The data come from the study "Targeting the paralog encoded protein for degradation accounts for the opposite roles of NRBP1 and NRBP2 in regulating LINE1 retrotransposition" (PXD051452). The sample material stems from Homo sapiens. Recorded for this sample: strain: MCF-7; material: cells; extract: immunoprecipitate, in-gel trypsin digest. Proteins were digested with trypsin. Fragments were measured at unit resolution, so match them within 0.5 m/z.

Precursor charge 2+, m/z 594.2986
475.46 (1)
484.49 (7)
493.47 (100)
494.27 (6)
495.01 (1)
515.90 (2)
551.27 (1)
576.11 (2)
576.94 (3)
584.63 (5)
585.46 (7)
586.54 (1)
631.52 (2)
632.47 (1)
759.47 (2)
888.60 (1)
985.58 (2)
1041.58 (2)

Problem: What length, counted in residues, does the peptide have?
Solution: 10 residues long.

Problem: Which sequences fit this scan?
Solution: SDPEQNEKLK
How sure: 99%

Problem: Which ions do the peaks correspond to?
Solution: y8-H2O++ 484.49, y8++ 493.47, prec-H2O++ 585.46, y8 985.58, b9 1041.58

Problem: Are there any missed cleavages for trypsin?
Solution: The missed-cleavage count is 1, with no cut after K8.

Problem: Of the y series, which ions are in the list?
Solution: y8.

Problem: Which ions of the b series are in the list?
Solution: b9.

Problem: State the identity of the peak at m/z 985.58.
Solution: Peak m/z 985.58 -> y8: the last 8 residues (PEQNEKLK), charge 1+.